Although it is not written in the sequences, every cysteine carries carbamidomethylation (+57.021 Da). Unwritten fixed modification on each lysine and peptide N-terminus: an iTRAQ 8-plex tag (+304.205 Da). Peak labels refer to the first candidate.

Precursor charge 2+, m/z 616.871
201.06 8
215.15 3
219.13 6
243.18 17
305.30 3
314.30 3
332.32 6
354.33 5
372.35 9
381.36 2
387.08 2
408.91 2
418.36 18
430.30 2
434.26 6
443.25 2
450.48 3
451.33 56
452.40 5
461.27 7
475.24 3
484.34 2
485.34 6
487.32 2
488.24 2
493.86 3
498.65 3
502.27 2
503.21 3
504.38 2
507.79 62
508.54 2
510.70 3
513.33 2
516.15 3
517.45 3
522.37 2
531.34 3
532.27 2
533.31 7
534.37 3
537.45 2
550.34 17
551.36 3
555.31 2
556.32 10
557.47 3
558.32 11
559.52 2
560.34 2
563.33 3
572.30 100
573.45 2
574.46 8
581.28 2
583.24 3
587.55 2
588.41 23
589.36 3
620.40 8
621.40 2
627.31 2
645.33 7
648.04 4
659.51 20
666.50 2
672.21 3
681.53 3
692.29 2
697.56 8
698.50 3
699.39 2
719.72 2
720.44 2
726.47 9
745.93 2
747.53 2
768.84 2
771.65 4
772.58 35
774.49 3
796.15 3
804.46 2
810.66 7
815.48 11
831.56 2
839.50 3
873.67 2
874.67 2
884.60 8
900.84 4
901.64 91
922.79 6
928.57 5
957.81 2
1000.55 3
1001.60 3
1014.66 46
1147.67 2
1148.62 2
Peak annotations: [(219.13, "y2 +EA"), (332.32, "y3 +L"), (461.27, "y4 +E"), (574.46, "y5 +L"), (645.33, "y6 +A"), (815.48, "y8 +GL"), (418.36, "b1 +L"), (588.41, "b3 +GL"), (659.51, "b4 +A"), (772.58, "b5 +L"), (901.64, "b6 +E"), (1014.66, "b7 +L"), (201.06, "y2-H2O"), (443.25, "y4-H2O"), (556.32, "y5-H2O"), (627.31, "y6-H2O"), (557.47, "y5-H2O isotope"), (589.36, "b3 isotope")]
Top hit: LGLALELEA
Estimated confidence: 0.99
Bond coverage: 6 of 8 | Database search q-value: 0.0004 | Order not fixed by the main ion series: G2-L3, E8-A9

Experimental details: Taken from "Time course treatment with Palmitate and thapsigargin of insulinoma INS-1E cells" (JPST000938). Sample from Rattus rattus. The sample: material: INS-1E insulinoma cells; strain: INS-1E. The proteins underwent trypsin digestion. MS2 spectra: CID, acquired on LTQ Orbitrap Velos. The fragment scans are low resolution (about ±0.5 m/z).